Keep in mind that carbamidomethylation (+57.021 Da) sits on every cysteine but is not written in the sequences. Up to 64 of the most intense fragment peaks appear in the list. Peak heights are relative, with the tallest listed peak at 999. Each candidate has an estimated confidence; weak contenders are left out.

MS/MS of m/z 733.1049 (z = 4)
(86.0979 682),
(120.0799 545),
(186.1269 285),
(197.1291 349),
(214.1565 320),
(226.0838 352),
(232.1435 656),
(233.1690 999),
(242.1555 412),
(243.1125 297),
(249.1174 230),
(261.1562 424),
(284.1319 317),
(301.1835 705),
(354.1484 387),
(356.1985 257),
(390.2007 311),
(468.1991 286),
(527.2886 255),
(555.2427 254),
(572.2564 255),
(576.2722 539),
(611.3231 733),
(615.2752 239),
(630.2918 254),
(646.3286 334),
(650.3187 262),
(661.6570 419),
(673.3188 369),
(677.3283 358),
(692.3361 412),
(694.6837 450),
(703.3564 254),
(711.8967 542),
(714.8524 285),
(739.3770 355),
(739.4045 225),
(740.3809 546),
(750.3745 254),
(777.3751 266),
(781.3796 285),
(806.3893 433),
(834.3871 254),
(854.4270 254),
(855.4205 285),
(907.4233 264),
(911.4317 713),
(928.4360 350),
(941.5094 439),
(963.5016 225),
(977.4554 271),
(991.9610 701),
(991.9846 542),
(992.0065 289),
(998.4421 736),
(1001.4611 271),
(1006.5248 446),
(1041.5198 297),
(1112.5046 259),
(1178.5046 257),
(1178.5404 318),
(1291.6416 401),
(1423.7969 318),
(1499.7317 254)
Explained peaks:
301.1835	y3 +GPK
611.3231	y5 +FY
739.3770	y7 +GA
911.4317	y9 +GD
998.4421	y10 +S
1112.5046	y11 +N
1001.4611	y18(2+)
572.2564	b5
928.4360	b8 +LNE
555.2427	b5-17
781.3796	b7-18
214.1565	a2
86.0979	imm L/I
120.0799	imm F
Best match: QLENSLNEFGEKWELNSGDGAFYGPK
Est. probability: 90%
Modified residues: none; Molecular formula: C131H189N33O44; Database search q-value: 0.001; Source protein: Threonine--tRNA ligase 1, cytoplasmic (TARS1, P26639); Residues: 518-543; Measured neutral mass: 2928.390 Da

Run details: Taxonomy: Homo sapiens. Conditions of this sample: material: induced pluripotent stem cells; strain: 32R1-P32. Peptides were produced with trypsin as the protease. The instrument was TripleTOF 5600.